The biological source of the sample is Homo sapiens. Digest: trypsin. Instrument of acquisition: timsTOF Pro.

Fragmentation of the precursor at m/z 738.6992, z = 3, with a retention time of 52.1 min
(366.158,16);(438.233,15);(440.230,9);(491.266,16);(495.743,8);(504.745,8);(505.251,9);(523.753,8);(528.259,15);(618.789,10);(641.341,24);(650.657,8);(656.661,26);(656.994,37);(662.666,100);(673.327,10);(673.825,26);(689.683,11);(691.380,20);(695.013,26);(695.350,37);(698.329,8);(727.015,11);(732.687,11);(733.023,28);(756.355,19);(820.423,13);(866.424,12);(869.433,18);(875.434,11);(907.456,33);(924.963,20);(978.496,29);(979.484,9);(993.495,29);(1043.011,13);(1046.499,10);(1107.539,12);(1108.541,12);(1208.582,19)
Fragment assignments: y4 = 491.27, y6 = 691.38, y7 = 820.42, y8 = 907.46, y9 = 978.50, y11 = 1208.58, y12++ = 673.33, y15++ = 875.43, y16++ = 924.96, y17++ = 993.50, y17+++ = 662.67, y18+++ = 695.01, b3 = 366.16, b6 = 756.36, b7 = 869.43, b9 = 1107.54, b10++ = 618.79, y15-H2O++ = 866.42, precursor-H2O+++ = 732.69, precursor-NH3+++ = 733.02, int. HVQY = 528.26, y18+++ iso1 = 695.35, b9 iso1 = 1108.54
Potential peptides:
1) MPHVQYIHTEASESLC(pam)GLK	0.99
Molecular formula: C96H152N26O30S2
Precursor mass error: +6.7 ppm
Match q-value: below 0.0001
Protein: Metalloproteinase inhibitor 3 (TIMP3, P35625)
Protein's organism: Homo sapiens
Measured neutral mass: 2213.076 Da
Order not fixed by the main ion series: Q5-Y6, S14-L15, C16-K19